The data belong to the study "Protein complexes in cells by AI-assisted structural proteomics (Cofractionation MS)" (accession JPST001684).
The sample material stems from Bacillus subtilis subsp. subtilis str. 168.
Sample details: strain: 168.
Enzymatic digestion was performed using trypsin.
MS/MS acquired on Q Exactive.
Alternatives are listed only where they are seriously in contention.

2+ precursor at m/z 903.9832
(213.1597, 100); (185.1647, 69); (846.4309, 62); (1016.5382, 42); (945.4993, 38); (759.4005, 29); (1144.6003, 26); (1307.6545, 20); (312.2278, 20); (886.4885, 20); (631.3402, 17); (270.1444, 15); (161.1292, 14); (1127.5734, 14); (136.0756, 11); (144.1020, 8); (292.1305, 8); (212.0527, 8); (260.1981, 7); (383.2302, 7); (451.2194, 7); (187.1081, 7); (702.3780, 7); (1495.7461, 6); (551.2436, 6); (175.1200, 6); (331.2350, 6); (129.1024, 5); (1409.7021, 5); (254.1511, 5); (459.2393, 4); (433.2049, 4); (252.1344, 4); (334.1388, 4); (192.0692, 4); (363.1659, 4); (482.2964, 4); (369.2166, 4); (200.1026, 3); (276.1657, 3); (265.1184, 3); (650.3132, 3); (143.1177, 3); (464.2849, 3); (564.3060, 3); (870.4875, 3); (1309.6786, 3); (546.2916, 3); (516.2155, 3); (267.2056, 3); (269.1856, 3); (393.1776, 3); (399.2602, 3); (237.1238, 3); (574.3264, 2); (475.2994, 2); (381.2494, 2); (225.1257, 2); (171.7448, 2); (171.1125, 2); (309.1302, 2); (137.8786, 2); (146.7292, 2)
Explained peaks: none
Peptide matches: no peptide assigned